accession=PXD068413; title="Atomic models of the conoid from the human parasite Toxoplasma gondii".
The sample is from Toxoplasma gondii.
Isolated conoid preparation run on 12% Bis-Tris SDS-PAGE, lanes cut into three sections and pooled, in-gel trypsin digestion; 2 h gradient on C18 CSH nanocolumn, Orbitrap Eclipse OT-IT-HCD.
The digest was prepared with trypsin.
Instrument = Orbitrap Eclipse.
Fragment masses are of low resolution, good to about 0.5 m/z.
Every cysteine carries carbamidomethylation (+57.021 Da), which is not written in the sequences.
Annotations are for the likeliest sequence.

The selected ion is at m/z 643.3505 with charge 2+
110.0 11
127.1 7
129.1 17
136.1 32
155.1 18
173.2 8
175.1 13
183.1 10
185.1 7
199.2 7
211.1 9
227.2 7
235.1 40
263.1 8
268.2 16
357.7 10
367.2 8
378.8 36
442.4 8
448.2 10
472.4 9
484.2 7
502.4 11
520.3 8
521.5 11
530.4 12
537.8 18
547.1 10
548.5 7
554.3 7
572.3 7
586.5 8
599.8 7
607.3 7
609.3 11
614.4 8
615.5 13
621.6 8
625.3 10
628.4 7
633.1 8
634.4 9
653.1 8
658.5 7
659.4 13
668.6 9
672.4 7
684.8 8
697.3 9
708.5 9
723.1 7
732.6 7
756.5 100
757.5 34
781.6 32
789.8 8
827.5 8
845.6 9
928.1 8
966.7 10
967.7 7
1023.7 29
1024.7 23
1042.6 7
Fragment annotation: y6 (659.4), y7 +P (756.5), y7++ (378.8), y9 +PL (966.7), y10 +G (1023.7), b5 (530.4), y1-H2O (129.1), b6-H2O (609.3), a2 (235.1), a5 (502.4), parent-H2O++ (634.4), y7 M+1 (757.5), y9 M+1 (967.7), y10 M+1 (1024.7)
Top hit: YVGPLPPNPFGK
Match confidence: fairly high, 90%
PTMs: none
Elemental formula: C63H92N14O15
Theoretical neutral mass: 1284.6867 Da
Share of listed intensity explained: 42%
From protein: Serine/threonine-protein phosphatase (TGME49_251850, S8GAA8)
Position in protein: 20-31
Taxon: Toxoplasma gondii
Measured neutral mass: 1284.686 Da